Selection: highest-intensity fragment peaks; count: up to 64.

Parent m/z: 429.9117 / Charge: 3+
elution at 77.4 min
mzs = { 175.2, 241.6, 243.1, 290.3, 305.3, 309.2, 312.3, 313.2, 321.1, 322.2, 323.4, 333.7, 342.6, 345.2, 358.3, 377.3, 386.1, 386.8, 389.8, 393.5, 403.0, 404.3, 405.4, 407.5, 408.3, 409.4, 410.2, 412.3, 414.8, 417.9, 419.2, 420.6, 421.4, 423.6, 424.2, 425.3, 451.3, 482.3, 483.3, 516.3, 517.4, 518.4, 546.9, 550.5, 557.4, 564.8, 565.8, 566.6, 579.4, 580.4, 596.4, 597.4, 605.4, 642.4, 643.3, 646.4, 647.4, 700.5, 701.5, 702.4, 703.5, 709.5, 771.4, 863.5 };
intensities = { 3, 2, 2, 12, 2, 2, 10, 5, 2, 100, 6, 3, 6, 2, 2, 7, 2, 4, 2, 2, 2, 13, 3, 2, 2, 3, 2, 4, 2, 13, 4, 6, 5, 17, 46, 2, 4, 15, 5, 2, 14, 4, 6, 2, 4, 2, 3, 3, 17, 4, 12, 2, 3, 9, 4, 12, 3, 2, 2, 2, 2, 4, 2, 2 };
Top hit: [TMTpro]-VLEC[Carbamidomethyl]GIHR
How sure: 99%
PTMs: a TMTpro tag on the N-terminus and carbamidomethylation on C4
Molecular formula: C49[13C]7H95N15[15N]2O15S
Calculated monoisotopic mass: 1286.7090 Da
Matched intensity: 33%
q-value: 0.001
Peak annotations: y_1 (175.2), y_2 (312.3), y_4 (482.3), y_5 (642.4), y_6 (771.4), b_1 (404.3), b_2 (517.4), b_3 (646.4), b_5 (863.5), b_7++ (557.4), p-H2O+++ (424.2), b_1 isotope (405.4), y_4 isotope (483.3), b_2 isotope (518.4), y_5 isotope (643.3), b_3 isotope (647.4)

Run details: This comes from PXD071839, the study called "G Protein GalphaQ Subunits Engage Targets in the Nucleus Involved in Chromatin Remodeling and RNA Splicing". The sample originates from Homo sapiens. Biotin labeling (500 µM, 1 h), streptavidin pulldown, on-bead trypsin digestion, TMT10plex labeling, high-pH reversed-phase fractionation into 8 fractions; nano-LC C18 on Orbitrap Fusion with multinotch SPS-MS3; Proteome Discoverer 2.4. Sample conditions: strain: HEK293A; material: cells; extract: streptavidin pulldown of biotinylated proteins; multiplexed conditions: Galphaq(Q209L)-TurboID, Galphaq(wild type)-TurboID, TurboID-CaaX control. Digest: trypsin. Tandem mass spectra were obtained on Orbitrap Fusion by means of CID fragmentation. MS2 resolution: low (0.5 m/z tolerance).